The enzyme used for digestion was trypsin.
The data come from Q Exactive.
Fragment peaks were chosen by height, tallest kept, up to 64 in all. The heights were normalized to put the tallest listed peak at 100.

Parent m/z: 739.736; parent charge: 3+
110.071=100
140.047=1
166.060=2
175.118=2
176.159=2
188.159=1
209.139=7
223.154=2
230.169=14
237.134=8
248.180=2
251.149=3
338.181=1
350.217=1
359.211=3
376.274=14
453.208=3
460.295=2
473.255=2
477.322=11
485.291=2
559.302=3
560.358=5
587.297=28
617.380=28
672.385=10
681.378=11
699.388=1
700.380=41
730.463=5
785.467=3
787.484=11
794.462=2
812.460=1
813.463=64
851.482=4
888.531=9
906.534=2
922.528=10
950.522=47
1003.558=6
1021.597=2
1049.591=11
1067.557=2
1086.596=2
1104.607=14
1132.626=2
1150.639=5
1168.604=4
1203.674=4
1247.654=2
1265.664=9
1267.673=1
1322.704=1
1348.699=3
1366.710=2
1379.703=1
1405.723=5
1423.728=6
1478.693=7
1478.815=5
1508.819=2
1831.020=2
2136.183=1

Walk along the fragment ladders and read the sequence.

Precursor m/z 739.736, charge 3+, neutral mass 2216.186 Da.

Start at 19.018 (water plus a proton) and follow the y series from the C-terminus:
y1 376.274: +357.256 = K(+229.16)
y2 477.322: +101.048 = T
y4 681.378: +204.056 = perhaps G + M(+15.99) (order unknown)
y5 794.462: +113.084 = L/I
y6 851.482: +57.020 = G
y8 1067.557: +216.075 = perhaps D + T, or E + S (order unknown)
y9 1168.604: +101.047 = T
y10 1267.673: +99.069 = V
MH+ minus the last y ion: 949.52 = an open gap

Reading from the N-terminal end, the b series starts at a proton (1.007):
b1 359.211: +358.204 = E with the terminal +229.16
b2 473.255: +114.044 = N
b3 587.297: +114.042 = N
b4 700.380: +113.083 = L/I
b5 813.463: +113.083 = L/I
b6 950.522: +137.059 = H
b7 1049.591: +99.069 = V
b8 1150.639: +101.048 = T
b9 1265.664: +115.025 = D
b10 1366.710: +101.046 = T
b11 1423.728: +57.018 = G

Partial sequence: (tmt)-ENNLLHVTDTGL[204.056]TK(tmt). L stands for leucine or isoleucine, which have the same mass.

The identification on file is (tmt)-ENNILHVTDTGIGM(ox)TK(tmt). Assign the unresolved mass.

Gap 204.056 -> GM(ox) (204.057)
Its calculated mass is 2216.188 Da, and the precursor gives 2216.186.

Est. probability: 0.99
Fragment annotation: {"376.274": "y1", "477.322": "y2", "681.378": "y4", "794.462": "y5", "851.482": "y6", "1067.557": "y8", "1168.604": "y9", "1267.673": "y10", "359.211": "b1", "473.255": "b2", "587.297": "b3", "700.380": "b4", "813.463": "b5", "950.522": "b6", "1049.591": "b7", "1150.639": "b8", "1265.664": "b9", "1366.710": "b10", "1423.728": "b11", "460.295": "y2-NH3", "560.358": "y3-CH4SO", "617.380": "y4-CH4SO", "730.463": "y5-CH4SO", "787.484": "y6-CH4SO", "888.531": "y7-CH4SO", "1003.558": "y8-CH4SO", "1104.607": "y9-CH4SO", "1203.674": "y10-CH4SO", "1132.626": "b8-H2O", "1247.654": "b9-H2O", "1348.699": "b10-H2O", "1405.723": "b11-H2O", "559.302": "a3", "672.385": "a4", "785.467": "a5", "922.528": "a6", "1021.597": "a7", "209.139": "internal-HV-CO", "223.154": "internal-LH-CO", "237.134": "internal-HV", "251.149": "internal-LH", "338.181": "internal-HVT", "350.217": "internal-LHV", "453.208": "internal-HVTD", "110.071": "Imm-H", "230.169": "whole tag"}